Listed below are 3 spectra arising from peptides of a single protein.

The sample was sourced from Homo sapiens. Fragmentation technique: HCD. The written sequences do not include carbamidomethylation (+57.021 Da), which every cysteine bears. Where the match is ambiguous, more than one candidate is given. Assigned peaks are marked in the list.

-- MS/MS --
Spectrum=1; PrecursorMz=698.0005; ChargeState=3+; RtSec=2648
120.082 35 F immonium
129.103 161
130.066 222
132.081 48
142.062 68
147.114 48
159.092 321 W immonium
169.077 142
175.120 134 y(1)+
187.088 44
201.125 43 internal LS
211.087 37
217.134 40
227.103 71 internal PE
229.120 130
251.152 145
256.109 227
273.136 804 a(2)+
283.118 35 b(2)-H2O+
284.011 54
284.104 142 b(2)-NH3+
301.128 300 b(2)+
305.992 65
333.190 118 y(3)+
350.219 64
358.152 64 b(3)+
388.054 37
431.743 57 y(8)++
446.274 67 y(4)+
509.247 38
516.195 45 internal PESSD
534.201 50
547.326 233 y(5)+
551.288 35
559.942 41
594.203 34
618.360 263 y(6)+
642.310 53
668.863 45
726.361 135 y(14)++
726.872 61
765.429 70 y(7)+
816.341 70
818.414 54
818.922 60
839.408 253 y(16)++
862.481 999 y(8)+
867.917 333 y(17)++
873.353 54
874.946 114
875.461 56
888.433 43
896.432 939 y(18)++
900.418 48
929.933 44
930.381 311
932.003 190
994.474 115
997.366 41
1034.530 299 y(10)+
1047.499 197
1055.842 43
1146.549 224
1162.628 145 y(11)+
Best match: NWGGPESSDKGDPFATLSAR (99%)

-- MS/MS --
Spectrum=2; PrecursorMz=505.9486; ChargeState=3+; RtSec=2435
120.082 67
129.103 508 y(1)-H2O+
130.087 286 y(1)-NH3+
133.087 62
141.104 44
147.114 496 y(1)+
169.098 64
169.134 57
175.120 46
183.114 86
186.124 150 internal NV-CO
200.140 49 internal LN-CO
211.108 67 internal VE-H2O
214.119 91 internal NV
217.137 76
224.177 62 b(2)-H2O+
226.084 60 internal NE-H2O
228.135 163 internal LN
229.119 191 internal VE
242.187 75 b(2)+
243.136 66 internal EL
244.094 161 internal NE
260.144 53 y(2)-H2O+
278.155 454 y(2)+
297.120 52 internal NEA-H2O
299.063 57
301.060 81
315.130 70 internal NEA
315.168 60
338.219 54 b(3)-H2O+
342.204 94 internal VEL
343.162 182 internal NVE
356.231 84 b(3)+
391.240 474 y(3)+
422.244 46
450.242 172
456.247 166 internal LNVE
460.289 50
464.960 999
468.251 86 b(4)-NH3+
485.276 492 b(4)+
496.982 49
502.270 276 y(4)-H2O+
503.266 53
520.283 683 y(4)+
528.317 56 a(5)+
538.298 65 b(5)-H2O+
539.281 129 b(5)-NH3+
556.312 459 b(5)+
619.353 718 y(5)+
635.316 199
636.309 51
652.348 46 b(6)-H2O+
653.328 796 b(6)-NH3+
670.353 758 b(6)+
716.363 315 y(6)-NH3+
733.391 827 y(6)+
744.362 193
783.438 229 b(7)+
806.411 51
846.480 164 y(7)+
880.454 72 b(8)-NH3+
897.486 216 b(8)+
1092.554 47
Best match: KLNEANLNVELMK (99%)

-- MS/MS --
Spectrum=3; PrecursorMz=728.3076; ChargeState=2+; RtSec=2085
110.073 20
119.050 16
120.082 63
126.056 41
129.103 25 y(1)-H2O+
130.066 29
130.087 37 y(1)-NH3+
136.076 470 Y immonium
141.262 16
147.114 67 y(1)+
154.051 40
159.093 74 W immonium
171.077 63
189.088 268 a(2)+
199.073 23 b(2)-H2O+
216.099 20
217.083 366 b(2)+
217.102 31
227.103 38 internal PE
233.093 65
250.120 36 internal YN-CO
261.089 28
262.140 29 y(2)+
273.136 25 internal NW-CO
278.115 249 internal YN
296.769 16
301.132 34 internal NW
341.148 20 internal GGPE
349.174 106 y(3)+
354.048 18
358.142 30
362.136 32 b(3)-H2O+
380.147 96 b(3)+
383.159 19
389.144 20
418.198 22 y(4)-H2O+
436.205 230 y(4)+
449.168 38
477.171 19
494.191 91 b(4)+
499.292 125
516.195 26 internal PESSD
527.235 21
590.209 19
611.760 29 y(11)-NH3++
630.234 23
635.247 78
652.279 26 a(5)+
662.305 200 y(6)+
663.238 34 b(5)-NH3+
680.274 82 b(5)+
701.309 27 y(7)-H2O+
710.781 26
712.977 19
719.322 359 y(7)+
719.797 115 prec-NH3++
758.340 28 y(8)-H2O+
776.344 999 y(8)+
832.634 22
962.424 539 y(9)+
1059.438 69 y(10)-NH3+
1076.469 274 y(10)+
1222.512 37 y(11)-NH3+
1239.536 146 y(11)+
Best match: SEYNWGGPESSDK (99%)

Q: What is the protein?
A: N-terminal kinase-like protein (SCYL1, Q96KG9).

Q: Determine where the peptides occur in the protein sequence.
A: KLNEANLNVELMK (418-430), SEYNWGGPESSDK (723-735), NWGGPESSDKGDPFATLSAR (726-745).

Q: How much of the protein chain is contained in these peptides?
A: 36/808 residues (4%).